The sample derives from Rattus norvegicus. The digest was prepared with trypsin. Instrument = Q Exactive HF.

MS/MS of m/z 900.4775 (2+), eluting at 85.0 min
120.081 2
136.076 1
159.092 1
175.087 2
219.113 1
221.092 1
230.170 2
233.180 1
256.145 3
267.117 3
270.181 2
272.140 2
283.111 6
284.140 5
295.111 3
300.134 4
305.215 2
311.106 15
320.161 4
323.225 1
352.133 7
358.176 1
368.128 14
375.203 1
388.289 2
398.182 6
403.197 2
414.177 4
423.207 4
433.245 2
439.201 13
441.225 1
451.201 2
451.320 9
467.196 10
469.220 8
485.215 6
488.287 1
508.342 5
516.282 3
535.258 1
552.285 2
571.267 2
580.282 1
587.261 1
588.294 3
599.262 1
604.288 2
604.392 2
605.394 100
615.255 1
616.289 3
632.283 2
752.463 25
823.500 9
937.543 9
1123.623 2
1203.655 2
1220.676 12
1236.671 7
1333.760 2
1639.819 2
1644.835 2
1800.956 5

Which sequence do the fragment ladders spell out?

Taking the precursor at m/z 900.4775 with its charge of 2+, we get a neutral mass of 1798.940 Da.

From a start of water plus a proton (19.018), the y ions read from the C-terminal end:
y1 451.320: +432.302 = K(+304.21)
y2 508.342: +57.022 = G
y3 605.394: +97.052 = P
y4 752.463: +147.069 = F
y5 823.500: +71.037 = A
y6 937.543: +114.043 = N
y7 1123.623: +186.080 = W
y8 1220.676: +97.053 = P
y9 1333.760: +113.084 = L/I
Last y ion to whole peptide (MH+): 466.19 = a gap (residues unknown)

b series read N-terminus first; origin at a proton (1.007):
b2 311.106: +310.099 = a gap that may be M(+15.99) + Y (this step gives no order)
b3 368.128: +57.022 = G
b4 467.196: +99.068 = V
b5 580.282: +113.086 = L/I

Result: [310.099 Da]GVLPWNAFPGK(+304.21), incomplete where a mass is shown. Leu and Ile weigh the same, so both are written L.

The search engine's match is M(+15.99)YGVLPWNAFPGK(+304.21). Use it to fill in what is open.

310.099 Da is M(+15.99)Y, whose residues add up to 310.099.
The whole peptide comes to 1798.940 Da, against 1798.940 measured.

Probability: 99%
Ions assigned: 451.320 [y(1)], 508.342 [y(2)], 605.394 [y(3)], 752.463 [y(4)], 823.500 [y(5)], 937.543 [y(6)], 1123.623 [y(7)], 1220.676 [y(8)], 1333.760 [y(9)], 311.106 [b(2)], 368.128 [b(3)], 467.196 [b(4)], 580.282 [b(5)], 1203.655 [y(8)-NH3], 403.197 [b(4)-CH4SO], 516.282 [b(5)-CH4SO], 283.111 [a(2)], 439.201 [a(4)], 552.285 [a(5)], 219.113 [internal AF], 221.092 [internal YG], 256.145 [internal PW-CO], 270.181 [internal GVL], 284.140 [internal PW], 320.161 [internal YGV], 398.182 [internal PWN], 433.245 [internal YGVL], 469.220 [internal PWNA], 616.289 [internal PWNAF], 120.081 [imm F], 136.076 [imm Y], 159.092 [imm W], 305.215 [cleaved tag]